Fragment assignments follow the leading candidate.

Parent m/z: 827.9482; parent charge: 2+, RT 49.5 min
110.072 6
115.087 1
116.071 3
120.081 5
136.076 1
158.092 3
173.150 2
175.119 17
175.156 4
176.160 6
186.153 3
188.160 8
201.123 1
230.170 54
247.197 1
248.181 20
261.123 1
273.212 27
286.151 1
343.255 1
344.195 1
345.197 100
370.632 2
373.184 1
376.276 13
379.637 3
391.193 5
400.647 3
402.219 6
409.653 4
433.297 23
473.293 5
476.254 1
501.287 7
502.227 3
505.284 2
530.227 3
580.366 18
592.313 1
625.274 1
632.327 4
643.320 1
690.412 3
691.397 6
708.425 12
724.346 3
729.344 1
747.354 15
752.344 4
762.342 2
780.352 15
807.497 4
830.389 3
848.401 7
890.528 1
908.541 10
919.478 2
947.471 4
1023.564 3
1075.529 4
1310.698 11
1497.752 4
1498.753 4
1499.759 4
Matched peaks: 376.28 = y1 +K(tmt), 433.30 = y2 +G, 580.37 = y3 +F, 708.43 = y4 +Q, 807.50 = y5 +V, 908.54 = y6 +T, 1023.56 = y7 +D, 1310.70 = y10 +GVM, 345.20 = b1 +(tmt)-N(deam), 402.22 = b2 +G, 501.29 = b3 +V, 632.33 = b4 +M, 747.35 = b5 +D, 848.40 = b6 +T, 947.47 = b7 +V, 1075.53 = b8 +Q, 690.41 = y4-H2O, 691.40 = y4-NH3, 890.53 = y6-H2O, 729.34 = b5-H2O, 830.39 = b6-H2O, 473.29 = a3, 919.48 = a7, 201.12 = internal-TV, 476.25 = internal-TVQF, 120.08 = immonium F, 230.17 = cleaved tag
Suggested sequence: (tmt)-N(deam)GVMDTVQFGK(tmt)
Conf.: very high
Modified residues: a TMT 6/10/11-plex tag on the N-terminus, deamidation on N1 and a TMT 6/10/11-plex tag on K11; Chemical formula: C67[13C]8H121N15[15N]2O22S; Calculated mass: 1653.8802 Da; Mass error: +1.0 ppm; Bond coverage: 10 of 10; Taxon: Mus musculus; Order not fixed by the main ion series: none

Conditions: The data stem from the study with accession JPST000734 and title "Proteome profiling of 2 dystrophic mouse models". Organism of origin: Mus musculus. Sample conditions: strain: C57BL/6 background; material: tibialis anterior muscle; health: mixed: healthy and Duchenne muscular dystrophy models; multiplexed genotypes: wild type, mdx, mdx52 (3 mice each); fraction: IEF fraction 10. The proteins had been digested by trypsin. Fragmentation by HCD; spectra measured on Q Exactive.